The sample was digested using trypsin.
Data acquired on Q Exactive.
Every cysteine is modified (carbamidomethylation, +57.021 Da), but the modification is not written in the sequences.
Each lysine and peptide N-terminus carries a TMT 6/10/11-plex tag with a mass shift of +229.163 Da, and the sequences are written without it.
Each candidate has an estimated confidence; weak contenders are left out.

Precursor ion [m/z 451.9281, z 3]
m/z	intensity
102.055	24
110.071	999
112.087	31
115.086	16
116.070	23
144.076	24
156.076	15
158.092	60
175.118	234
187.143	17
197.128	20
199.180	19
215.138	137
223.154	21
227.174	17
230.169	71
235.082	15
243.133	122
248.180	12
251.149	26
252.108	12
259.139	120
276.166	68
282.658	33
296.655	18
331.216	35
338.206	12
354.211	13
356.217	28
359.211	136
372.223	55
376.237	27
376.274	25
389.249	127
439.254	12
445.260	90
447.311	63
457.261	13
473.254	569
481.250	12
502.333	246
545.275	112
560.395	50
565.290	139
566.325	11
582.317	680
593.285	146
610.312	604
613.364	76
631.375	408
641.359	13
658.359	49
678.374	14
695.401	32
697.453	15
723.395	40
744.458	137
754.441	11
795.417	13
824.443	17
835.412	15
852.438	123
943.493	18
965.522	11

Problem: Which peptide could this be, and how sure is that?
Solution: ENHLEILTR
Match probability: 0.99

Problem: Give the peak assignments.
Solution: [(102.055, "immonium E"), (110.071, "immonium H"), (112.087, "immonium R-NH3"), (158.092, "y1-NH3"), (175.118, "y1"), (187.143, "int(LT-CO)"), (197.128, "int(LT-H2O)"), (199.180, "int(IL-CO)"), (215.138, "int(LT)"), (223.154, "int(HL-CO)"), (227.174, "int(IL)"), (230.169, "tag ion"), (243.133, "int(LE)"), (251.149, "int(HL)"), (252.108, "int(NH)"), (259.139, "y2-NH3"), (276.166, "y2"), (296.655, "b3-H2O 2+"), (331.216, "a1"), (338.206, "int(LEI-H2O)"), (356.217, "int(LEI)"), (359.211, "b1"), (372.223, "y3-NH3"), (389.249, "y3"), (445.260, "a2"), (457.261, "int(EILT)"), (473.254, "b2"), (502.333, "y4"), (582.317, "a3"), (593.285, "b3-NH3"), (610.312, "b3"), (613.364, "y5-H2O"), (631.375, "y5"), (695.401, "a4"), (723.395, "b4"), (744.458, "y6"), (824.443, "a5"), (835.412, "b5-NH3"), (852.438, "b5"), (965.522, "b6")]

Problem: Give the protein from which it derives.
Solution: WASH complex subunit strumpellin (NEMVEDRAFT_v1g105068, A7S567), residues 86 to 94.

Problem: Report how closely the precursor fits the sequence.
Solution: The calculated value is m/z 451.9278, and the resulting error is +0.7 ppm.

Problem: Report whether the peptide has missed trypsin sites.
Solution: Missed sites: 0.